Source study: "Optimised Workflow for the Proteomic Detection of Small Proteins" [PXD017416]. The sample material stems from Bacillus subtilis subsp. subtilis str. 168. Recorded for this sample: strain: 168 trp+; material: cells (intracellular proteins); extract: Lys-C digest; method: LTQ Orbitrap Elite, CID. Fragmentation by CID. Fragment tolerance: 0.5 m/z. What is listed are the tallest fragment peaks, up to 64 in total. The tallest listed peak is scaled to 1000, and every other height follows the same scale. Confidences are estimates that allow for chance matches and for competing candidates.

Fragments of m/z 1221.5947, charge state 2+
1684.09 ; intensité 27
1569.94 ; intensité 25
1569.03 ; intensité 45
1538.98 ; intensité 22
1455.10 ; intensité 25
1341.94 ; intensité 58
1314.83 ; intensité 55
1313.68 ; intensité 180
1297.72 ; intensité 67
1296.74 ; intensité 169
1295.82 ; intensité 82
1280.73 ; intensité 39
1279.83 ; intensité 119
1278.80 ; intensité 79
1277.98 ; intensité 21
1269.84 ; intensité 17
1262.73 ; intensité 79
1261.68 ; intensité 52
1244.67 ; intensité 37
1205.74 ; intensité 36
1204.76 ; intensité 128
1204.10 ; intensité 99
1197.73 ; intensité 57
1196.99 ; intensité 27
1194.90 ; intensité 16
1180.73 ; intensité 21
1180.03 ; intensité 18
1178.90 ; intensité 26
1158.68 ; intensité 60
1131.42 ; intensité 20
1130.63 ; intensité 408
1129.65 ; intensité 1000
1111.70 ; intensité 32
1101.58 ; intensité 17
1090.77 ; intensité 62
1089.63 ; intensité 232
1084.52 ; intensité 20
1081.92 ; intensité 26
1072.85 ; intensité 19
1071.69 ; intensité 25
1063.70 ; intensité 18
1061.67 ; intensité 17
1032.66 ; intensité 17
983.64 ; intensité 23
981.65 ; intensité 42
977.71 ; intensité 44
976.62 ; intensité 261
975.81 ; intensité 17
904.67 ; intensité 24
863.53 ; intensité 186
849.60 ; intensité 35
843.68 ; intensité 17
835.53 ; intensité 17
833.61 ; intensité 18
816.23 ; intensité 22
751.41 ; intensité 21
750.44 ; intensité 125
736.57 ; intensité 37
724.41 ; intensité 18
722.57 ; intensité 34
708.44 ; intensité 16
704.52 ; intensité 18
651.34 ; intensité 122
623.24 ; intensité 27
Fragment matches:
- 904.67: y8
- 1032.66: y10 +GA
- 1129.65: y11 +P
- 1341.94: y13 +LV
- 1684.09: y16 +NDL
- 1313.68: b12
- 1538.98: b15 +PGA
- 1111.70: y11-H2O
- 1084.52: b10-NH3
- 1197.73: b11-NH3
- 1295.82: b12-H2O
- 1296.74: b12-NH3
- 1130.63: y11 iso1
- 1297.72: b12-NH3 iso1
- 1314.83: b12 iso1
Proposed peptides:
1) (+26)-MANQNSSNDLLVPGAAQAIDQMK [unlikely, 25%]